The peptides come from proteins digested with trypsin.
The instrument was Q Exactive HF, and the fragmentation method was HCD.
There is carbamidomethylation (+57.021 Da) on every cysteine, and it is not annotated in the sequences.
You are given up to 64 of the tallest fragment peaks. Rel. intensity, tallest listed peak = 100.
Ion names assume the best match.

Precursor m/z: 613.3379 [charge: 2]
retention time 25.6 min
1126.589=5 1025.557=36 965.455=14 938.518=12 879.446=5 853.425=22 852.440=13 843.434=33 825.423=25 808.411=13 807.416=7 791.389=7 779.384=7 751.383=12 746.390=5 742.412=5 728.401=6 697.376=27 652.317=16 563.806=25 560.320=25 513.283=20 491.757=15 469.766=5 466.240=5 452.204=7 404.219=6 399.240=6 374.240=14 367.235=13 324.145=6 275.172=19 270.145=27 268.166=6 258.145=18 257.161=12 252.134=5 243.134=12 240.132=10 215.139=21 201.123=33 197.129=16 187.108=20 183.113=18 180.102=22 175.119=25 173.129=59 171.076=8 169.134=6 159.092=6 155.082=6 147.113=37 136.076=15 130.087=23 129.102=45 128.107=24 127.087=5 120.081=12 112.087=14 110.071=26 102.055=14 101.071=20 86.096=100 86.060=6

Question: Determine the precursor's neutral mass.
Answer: Taking the proton mass 1.00728 off the m/z and then multiplying by 2 gives 1224.661 Da.

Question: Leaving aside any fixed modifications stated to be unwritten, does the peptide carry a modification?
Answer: Nope.

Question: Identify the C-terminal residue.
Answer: K, lysine.

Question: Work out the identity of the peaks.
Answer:
147.113  y1
275.172  y2
374.240  y3
560.320  y4
697.376  y5
825.423  y6
938.518  y7
469.766  y7^2+
1025.557  y8
513.283  y8^2+
1126.589  y9
563.806  y9^2+
201.123  b2
852.440  b7
129.102  y1-H2O
130.087  y1-NH3
257.161  y2-H2O
258.145  y2-NH3
808.411  y6-NH3
183.113  b2-H2O
270.145  b3-H2O
173.129  a2
324.145  internal HW
452.204  internal QHW
466.240  internal SIQH
86.096  imm L/I
101.071  imm Q
110.071  imm H
159.092  imm W

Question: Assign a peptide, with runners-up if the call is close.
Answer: VTSIQHWVQK, high

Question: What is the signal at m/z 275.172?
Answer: Peak at m/z 275.172, assigned y2: the last 2 residues (QK), charge 1+.

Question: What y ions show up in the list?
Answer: y1, y2, y3, y4, y5, y6, y7, y8 and y9.